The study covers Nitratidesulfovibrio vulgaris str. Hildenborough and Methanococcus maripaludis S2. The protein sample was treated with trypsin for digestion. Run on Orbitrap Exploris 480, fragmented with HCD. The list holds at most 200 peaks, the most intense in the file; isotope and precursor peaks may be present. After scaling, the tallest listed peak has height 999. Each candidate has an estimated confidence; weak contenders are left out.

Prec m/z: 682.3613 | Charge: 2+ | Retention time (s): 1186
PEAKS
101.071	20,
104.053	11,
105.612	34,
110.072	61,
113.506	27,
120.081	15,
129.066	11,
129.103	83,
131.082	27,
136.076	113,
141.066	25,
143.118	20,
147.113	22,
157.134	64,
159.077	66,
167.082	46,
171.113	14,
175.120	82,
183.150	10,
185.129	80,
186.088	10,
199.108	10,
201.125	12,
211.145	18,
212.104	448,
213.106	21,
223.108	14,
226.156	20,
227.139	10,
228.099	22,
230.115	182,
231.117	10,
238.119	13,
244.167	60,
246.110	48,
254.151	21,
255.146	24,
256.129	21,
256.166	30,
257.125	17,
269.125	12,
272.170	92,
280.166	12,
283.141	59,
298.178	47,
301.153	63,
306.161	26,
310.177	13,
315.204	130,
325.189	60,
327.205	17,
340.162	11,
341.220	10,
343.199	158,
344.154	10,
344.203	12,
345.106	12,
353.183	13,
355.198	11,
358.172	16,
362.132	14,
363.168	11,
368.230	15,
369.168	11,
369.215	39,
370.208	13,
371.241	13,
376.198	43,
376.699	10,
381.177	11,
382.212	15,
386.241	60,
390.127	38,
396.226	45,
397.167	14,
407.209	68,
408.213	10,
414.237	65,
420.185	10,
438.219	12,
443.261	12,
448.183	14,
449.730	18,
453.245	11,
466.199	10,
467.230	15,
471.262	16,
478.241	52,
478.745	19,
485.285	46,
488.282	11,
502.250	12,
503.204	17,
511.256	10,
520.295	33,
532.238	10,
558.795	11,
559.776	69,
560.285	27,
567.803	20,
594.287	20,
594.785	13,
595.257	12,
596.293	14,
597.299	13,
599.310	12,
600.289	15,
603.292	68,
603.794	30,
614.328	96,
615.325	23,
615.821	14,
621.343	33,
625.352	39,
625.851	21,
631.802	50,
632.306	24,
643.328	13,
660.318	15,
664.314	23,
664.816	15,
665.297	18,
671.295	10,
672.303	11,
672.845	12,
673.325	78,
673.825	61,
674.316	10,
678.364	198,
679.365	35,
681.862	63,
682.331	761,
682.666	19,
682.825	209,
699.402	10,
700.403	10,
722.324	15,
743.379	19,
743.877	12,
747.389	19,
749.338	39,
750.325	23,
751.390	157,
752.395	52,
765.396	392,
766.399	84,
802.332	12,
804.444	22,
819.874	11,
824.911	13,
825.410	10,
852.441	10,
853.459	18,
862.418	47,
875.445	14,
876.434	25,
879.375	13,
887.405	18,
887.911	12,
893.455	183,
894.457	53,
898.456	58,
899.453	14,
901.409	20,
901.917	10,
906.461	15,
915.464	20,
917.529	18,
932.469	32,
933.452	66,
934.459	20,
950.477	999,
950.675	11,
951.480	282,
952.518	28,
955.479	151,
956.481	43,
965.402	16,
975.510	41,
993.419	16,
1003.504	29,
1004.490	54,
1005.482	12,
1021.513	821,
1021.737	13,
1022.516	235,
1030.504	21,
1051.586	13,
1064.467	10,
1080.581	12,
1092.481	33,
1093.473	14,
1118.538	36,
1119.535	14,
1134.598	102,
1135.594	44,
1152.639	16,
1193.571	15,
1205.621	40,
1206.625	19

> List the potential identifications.
1. ASALAGQSGTLTMR: 99%

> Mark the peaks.
101.071  Imm-Q
104.053  Imm-M
129.066  int AG
131.082  a2
141.066  b2-H2O
157.134  int AL-CO
159.077  b2
175.120  y1
185.129  int AL
186.088  int GQ
212.104  b3-H2O
213.106  b3-H2O M+1
228.099  int SGT-H2O
230.115  b3
231.117  b3 M+1
246.110  int SGT
256.166  int ALA
257.125  int AGQ
306.161  y2
315.204  a4
325.189  b4-H2O
343.199  b4
344.203  b4 M+1
370.208  int LAGQ
386.241  a5
396.226  b5-H2O
407.209  y3
408.213  y3 M+1
414.237  b5
443.261  a6
453.245  b6-H2O
467.230  y9-NH3^2
471.262  b6
502.250  y10-H2O^2
511.256  y10^2
520.295  y4
558.795  y11-H2O^2
567.803  y11^2
621.343  y5
678.364  y6
679.365  y6 M+1
747.389  y7-H2O
765.396  y7
766.399  y7 M+1
875.445  y8-H2O
876.434  y8-NH3
893.455  y8
894.457  y8 M+1
932.469  y9-H2O
933.452  y9-NH3
934.459  y9-NH3 M+1
950.477  y9
951.480  y9 M+1
1003.504  y10-H2O
1004.490  y10-NH3
1021.513  y10
1022.516  y10 M+1
1134.598  y11
1135.594  y11 M+1

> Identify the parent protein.
Lipoprotein, putative (DVU_2523, Q728S9, Nitratidesulfovibrio vulgaris), residues 27 to 40.

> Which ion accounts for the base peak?
m/z 950.477 corresponds to y9, i.e. the last 9 residues (GQSGTLTMR), charge 1+.